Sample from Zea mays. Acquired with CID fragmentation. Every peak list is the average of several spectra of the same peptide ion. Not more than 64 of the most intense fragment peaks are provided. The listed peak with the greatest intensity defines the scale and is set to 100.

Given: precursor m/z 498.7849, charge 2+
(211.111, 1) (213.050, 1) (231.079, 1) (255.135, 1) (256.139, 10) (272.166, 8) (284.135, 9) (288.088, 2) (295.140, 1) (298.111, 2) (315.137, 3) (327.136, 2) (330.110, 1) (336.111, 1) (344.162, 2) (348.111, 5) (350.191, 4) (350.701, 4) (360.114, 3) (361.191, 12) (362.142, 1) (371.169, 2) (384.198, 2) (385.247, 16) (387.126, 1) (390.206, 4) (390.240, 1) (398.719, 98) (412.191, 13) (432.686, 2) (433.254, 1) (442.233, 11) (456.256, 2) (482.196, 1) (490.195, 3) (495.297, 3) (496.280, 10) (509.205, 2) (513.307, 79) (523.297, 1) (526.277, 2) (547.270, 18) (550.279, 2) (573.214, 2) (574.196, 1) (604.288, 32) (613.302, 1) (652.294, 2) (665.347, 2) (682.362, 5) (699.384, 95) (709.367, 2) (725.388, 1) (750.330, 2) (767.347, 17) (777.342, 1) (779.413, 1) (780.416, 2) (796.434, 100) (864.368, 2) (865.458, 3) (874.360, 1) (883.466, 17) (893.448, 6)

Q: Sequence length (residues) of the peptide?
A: Residue count: 8.

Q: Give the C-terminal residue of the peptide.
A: R = arginine.

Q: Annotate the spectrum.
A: 272.166 is y2 | 385.247 is y3 | 513.307 is y4 | 699.384 is y5 | 350.191 is y5^2+ | 796.434 is y6 | 398.719 is y6^2+ | 883.466 is y7 | 442.233 is y7^2+ | 725.388 is b6 | 255.135 is y2-NH3 | 495.297 is y4-H2O | 496.280 is y4-NH3 | 682.362 is y5-NH3 | 779.413 is y6-NH3 | 390.206 is y6-NH3^2+ | 865.458 is y7-H2O | 256.139 is int. PW-CO | 284.135 is int. PW | 315.137 is int. WQ | 371.169 is int. SPW | 412.191 is int. PWQ

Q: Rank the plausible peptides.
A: LSPWQIPR
Estimated probability: 0.99
Other contenders: none found

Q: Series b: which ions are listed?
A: b6.